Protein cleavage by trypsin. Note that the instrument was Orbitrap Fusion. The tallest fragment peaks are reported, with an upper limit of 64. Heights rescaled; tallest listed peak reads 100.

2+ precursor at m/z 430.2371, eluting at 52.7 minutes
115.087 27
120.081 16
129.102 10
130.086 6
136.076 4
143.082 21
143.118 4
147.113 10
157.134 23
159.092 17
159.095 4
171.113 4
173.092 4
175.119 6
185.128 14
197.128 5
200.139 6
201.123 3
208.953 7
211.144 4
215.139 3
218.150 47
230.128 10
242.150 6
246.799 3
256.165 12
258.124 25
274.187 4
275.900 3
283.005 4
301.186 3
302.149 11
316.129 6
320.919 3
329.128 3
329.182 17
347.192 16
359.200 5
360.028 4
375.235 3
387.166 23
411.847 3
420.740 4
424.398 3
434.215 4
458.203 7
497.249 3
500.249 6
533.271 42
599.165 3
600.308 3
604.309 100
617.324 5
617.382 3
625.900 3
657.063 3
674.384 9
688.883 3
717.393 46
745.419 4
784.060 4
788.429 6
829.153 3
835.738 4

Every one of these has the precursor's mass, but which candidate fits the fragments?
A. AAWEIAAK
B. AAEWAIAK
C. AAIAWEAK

Answer C: AAIAWEAK.

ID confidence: 99%
Annotated peaks: {"115.09": "a2", "129.10": "y1-H2O", "130.09": "y1-NH3", "143.08": "b2", "147.11": "y1", "157.13": "internal-AI-CO", "159.09": "imm W", "185.13": "internal-AI", "200.14": "y2-H2O", "201.12": "y2-NH3", "218.15": "y2", "230.13": "internal-AW-CO", "256.17": "b3", "258.12": "internal-AW", "316.13": "internal-WE", "329.18": "y3-H2O", "347.19": "y3", "359.20": "y6++", "387.17": "internal-AWE", "458.20": "internal-AWEA", "500.25": "internal-IAWE", "533.27": "y4", "604.31": "y5", "717.39": "y6", "788.43": "y7"}